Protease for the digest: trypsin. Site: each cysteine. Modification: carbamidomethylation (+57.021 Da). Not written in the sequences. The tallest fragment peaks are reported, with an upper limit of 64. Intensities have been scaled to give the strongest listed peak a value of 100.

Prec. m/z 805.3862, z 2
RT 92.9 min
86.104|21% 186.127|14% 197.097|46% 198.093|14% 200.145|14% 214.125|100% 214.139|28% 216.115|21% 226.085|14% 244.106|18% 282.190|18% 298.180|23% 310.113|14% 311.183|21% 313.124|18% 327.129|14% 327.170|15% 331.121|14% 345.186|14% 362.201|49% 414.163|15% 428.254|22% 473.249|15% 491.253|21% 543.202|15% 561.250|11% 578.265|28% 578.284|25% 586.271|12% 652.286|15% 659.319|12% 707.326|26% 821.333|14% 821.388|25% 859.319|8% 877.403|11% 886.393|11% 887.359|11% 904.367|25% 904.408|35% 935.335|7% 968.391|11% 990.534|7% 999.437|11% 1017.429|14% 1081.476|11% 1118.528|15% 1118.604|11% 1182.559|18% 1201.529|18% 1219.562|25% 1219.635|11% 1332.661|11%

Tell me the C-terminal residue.
It is lysine (K).

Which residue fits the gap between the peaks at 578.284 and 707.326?
The distance between the peaks is 129.042, which fits the residue mass of glutamate (E), 129.043.

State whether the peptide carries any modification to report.
Yes. On the peptide: oxidation on M7.

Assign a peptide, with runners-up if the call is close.
VNITTLM[+15.9949]NESENTK [confident]

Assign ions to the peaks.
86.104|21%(unassigned) 186.127|14%(a2) 197.097|46%(b2-17) 198.093|14%(unassigned) 200.145|14%(unassigned) 214.125|100%(unassigned) 214.139|28%(unassigned) 216.115|21%(unassigned) 226.085|14%(unassigned) 244.106|18%(unassigned) 282.190|18%(unassigned) 298.180|23%(unassigned) 310.113|14%(unassigned) 311.183|21%(unassigned) 313.124|18%(unassigned) 327.129|14%(unassigned) 327.170|15%(unassigned) 331.121|14%(unassigned) 345.186|14%(y3-17) 362.201|49%(y3) 414.163|15%(unassigned) 428.254|22%(b4) 473.249|15%(unassigned) 491.253|21%(y4) 543.202|15%(unassigned) 561.250|11%(y5-17) 578.265|28%(unassigned) 578.284|25%(y5) 586.271|12%(unassigned) 652.286|15%(unassigned) 659.319|12%(unassigned) 707.326|26%(y6) 821.333|14%(unassigned) 821.388|25%(unassigned) 859.319|8%(unassigned) 877.403|11%(unassigned) 886.393|11%(unassigned) 887.359|11%(unassigned) 904.367|25%(unassigned) 904.408|35%(y8-64) 935.335|7%(unassigned) 968.391|11%(y8) 990.534|7%(unassigned) 999.437|11%(unassigned) 1017.429|14%(unassigned) 1081.476|11%(y9) 1118.528|15%(unassigned) 1118.604|11%(unassigned) 1182.559|18%(y10) 1201.529|18%(unassigned) 1219.562|25%(unassigned) 1219.635|11%(unassigned) 1332.661|11%(unassigned)

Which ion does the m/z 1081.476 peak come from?
The peak at m/z 1081.476 is y9: the last 9 residues (LMNESENTK), charge 1+.